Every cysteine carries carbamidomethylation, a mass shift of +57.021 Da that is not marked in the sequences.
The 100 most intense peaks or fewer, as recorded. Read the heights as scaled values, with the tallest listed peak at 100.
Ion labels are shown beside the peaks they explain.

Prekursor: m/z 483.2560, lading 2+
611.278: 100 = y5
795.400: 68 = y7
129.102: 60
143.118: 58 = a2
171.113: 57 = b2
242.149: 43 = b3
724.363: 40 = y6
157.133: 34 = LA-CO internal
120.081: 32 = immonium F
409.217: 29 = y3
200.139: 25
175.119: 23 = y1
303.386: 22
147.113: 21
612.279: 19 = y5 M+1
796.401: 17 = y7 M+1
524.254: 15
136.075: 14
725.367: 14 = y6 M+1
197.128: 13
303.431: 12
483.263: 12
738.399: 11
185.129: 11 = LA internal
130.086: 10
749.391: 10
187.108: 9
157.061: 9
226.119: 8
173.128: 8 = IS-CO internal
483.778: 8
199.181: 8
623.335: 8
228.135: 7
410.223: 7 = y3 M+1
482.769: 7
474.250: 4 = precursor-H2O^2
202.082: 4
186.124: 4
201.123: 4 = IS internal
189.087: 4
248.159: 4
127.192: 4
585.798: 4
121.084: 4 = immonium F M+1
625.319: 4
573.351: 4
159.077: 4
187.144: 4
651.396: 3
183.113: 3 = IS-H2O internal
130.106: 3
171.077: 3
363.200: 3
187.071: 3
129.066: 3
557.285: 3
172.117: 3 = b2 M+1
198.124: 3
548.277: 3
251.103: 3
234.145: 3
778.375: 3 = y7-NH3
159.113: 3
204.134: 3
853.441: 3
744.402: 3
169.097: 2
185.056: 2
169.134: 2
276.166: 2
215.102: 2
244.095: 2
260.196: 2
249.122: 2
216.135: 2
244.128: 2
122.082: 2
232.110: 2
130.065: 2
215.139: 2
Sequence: GLAISDFSR (0.99)
Modifications: none
Molecular formula: C42H68N12O14
Monoisotopic mass: 964.4978 Da
Bond coverage: 5 of 8
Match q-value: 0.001
Measured neutral mass: 964.497 Da
Order taken from the database: G1-L2, S5-D6, F7-S8

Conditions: Digestion protease: trypsin. For these spectra the fragmentation method was HCD.